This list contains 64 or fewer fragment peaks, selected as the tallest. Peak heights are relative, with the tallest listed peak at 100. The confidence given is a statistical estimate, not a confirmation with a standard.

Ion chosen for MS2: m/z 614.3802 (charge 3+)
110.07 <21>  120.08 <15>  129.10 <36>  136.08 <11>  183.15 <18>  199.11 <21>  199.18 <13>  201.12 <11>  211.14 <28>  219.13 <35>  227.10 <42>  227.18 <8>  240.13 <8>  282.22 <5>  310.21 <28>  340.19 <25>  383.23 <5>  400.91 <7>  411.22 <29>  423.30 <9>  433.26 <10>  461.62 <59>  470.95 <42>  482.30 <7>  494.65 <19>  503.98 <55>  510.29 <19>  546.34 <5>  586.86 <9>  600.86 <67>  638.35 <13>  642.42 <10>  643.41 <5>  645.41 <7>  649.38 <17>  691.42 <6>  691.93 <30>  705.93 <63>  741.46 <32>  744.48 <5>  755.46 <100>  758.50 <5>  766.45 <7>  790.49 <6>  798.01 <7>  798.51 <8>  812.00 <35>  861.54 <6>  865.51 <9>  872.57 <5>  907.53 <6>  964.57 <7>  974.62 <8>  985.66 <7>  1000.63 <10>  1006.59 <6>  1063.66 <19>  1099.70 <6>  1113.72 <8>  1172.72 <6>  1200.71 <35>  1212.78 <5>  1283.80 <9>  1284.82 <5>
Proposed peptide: PELAVQKVVVHPLVLLS (confident)
Modifications: none | Formula: C87H149N21O22 | Calculated mass: 1840.1186 Da | Precursor error: +0.1 ppm | Explained intensity: 60% | Bonds covered: 14 of 16 | Stretches of unproven order: P1-E2, L16-S17
Annotated peaks:
219.13 y2
227.10 b2
340.19 b3
411.22 b4
510.29 b5
638.35 b6
766.45 b7
865.51 b8
433.26 b8^2+
964.57 b9
1063.66 b10
1200.71 b11
600.86 b11^2+
649.38 b12^2+
705.93 b13^2+
755.46 b14^2+
812.00 b15^2+
201.12 y2-18
199.11 a2
383.23 a4
482.30 a5
1172.72 a11
183.15 int PL-28
199.18 int LL-28
211.14 int PL
227.18 int LL
310.21 int PLV
423.30 int PLVL
110.07 immonium H

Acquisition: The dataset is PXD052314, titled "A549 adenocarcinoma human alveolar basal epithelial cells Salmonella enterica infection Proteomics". Species in the dataset: Escherichia coli and Homo sapiens. Experimental condition: strain: A549; material: cells. No digest: the peptides were measured without adding a protease. Instrument = Orbitrap Exploris 480; fragmentation = HCD.